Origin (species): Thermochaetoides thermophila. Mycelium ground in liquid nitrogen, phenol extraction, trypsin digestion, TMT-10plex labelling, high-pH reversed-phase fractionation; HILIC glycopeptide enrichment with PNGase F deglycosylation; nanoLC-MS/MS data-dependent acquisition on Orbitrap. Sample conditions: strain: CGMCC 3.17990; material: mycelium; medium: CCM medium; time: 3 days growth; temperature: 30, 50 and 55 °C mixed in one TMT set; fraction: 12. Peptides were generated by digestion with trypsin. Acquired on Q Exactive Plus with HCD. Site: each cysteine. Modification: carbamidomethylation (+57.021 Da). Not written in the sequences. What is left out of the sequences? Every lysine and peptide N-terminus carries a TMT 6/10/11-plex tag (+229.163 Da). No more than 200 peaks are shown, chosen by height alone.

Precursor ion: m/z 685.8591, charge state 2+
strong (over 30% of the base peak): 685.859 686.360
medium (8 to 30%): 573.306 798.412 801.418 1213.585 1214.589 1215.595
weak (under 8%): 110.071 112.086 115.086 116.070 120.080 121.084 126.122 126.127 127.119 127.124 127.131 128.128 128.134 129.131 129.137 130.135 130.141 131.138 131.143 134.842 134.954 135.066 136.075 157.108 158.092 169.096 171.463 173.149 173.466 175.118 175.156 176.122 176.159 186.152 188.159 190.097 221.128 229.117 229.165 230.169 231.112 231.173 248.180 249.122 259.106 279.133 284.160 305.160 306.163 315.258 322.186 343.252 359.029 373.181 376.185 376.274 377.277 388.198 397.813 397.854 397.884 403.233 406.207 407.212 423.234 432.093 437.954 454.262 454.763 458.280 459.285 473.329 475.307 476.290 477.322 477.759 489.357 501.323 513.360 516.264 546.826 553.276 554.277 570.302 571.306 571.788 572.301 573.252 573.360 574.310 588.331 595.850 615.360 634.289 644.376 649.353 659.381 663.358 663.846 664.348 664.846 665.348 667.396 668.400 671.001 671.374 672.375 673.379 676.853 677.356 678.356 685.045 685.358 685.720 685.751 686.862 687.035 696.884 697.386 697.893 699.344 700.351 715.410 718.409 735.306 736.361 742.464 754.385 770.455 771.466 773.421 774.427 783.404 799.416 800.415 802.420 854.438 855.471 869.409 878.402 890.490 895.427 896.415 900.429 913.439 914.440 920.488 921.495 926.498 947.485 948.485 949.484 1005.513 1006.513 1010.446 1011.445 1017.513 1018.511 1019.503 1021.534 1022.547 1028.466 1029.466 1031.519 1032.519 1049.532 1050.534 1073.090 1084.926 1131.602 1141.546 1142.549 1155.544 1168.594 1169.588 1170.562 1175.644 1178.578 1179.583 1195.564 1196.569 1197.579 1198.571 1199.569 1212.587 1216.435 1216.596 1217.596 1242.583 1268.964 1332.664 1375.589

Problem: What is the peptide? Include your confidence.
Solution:
  LDDVEFTFR [very strong]

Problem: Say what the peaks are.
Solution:
| m/z | ion |
|---|---|
| 112.086 | imm(R-NH3) |
| 120.080 | imm(F) |
| 121.084 | imm(F) M+1 |
| 126.122 | reporter ion |
| 126.127 | reporter ion |
| 127.119 | reporter ion |
| 127.124 | reporter ion |
| 127.131 | reporter ion |
| 128.128 | reporter ion |
| 128.134 | reporter ion |
| 129.131 | reporter ion |
| 129.137 | reporter ion |
| 130.135 | reporter ion |
| 130.141 | reporter ion |
| 131.138 | reporter ion |
| 131.143 | reporter ion |
| 157.108 | y1-H2O |
| 158.092 | y1-NH3 |
| 175.118 | y1 |
| 176.122 | y1 M+1 |
| 221.128 | FT-CO internal |
| 229.117 | VE internal |
| 230.169 | whole tag |
| 231.112 | FT-H2O internal |
| 231.173 | whole tag M+1 |
| 249.122 | FT internal |
| 305.160 | y2-NH3 |
| 306.163 | y2-NH3 M+1 |
| 315.258 | a1 |
| 322.186 | y2 |
| 343.252 | b1 |
| 376.185 | VEF internal |
| 406.207 | y3-NH3 |
| 407.212 | y3-NH3 M+1 |
| 423.234 | y3 |
| 458.280 | b2 |
| 459.285 | b2 M+1 |
| 553.276 | y4-NH3 |
| 554.277 | y4-NH3 M+1 |
| 570.302 | y4 |
| 571.306 | y4 M+1 |
| 573.306 | b3 |
| 574.310 | b3 M+1 |
| 644.376 | a4 |
| 672.375 | b4 |
| 673.379 | b4 M+1 |
| 676.853 | parent-H2O++ |
| 677.356 | parent-H2O++ M+1 |
| 685.859 | parent++ |
| 686.360 | parent++ M+1 |
| 686.862 | parent++ M+2 |
| 699.344 | y5 |
| 700.351 | y5 M+1 |
| 773.421 | a5 |
| 774.427 | a5 M+1 |
| 783.404 | b5-H2O |
| 798.412 | y6 |
| 799.416 | y6 M+1 |
| 800.415 | y6 M+2 |
| 801.418 | b5 |
| 802.420 | b5 M+1 |
| 895.427 | y7-H2O |
| 896.415 | y7-NH3 |
| 913.439 | y7 |
| 914.440 | y7 M+1 |
| 920.488 | a6 |
| 921.495 | a6 M+1 |
| 948.485 | b6 |
| 949.484 | b6 M+1 |
| 1010.446 | y8-H2O |
| 1011.445 | y8-NH3 |
| 1021.534 | a7 |
| 1028.466 | y8 |
| 1029.466 | y8 M+1 |
| 1031.519 | b7-H2O |
| 1032.519 | b7-H2O M+1 |
| 1049.532 | b7 |
| 1050.534 | b7 M+1 |

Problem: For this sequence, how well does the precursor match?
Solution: Taking 685.8613 as the calculated m/z, the error equals -3.2 ppm.

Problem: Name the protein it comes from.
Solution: Fe2OG dioxygenase domain-containing protein (CTHT_0058300, G0SCS9, Chaetomium thermophilum), residues 318 to 326.

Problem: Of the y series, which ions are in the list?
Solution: y1, y2, y3, y4, y5, y6, y7 and y8.